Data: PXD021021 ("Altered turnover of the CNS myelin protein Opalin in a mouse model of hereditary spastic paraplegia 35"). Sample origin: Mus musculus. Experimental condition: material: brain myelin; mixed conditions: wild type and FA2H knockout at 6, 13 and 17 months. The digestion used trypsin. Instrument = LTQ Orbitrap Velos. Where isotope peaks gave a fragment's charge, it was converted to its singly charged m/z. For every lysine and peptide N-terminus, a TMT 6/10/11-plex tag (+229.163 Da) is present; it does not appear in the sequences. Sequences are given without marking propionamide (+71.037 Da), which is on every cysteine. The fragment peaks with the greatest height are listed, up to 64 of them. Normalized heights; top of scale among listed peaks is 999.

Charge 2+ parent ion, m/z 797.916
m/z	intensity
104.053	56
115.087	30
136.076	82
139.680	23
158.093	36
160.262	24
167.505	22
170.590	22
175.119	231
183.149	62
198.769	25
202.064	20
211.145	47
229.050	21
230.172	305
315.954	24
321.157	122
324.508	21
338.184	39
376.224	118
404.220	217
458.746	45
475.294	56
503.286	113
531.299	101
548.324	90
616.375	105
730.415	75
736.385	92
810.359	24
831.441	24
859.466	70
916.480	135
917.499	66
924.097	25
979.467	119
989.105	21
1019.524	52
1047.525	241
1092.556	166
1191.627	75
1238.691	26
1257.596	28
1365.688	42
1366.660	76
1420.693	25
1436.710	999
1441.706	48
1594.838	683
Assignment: CVLNEGMPIYR
Conf.: firm
Alternatives: none found
Modified residues: only the fixed ones; Intensity explained: 67%; Bonds covered: 9 of 10; Protein: DnaJ homolog subfamily A member 1 (Dnaja1, P63037); Position in protein: 302-312; Taxon: Mus musculus; Residues the ladder does not order: P8-I9
Ions assigned:
175.12	y1
338.18	y2
548.32	y4
736.39	y6
979.47	y8
1092.56	y9
1191.63	y10
404.22	b1
503.29	b2
616.38	b3
730.42	b4
859.47	b5
916.48	b6
1047.53	b7
158.09	y1-NH3
321.16	y2-NH3
531.30	y4-NH3
376.22	a1
475.29	a2
1019.52	a7
1594.84	precursor
183.15	PI-CO internal
211.15	PI internal
104.05	immonium M
136.08	immonium Y
230.17	tag ion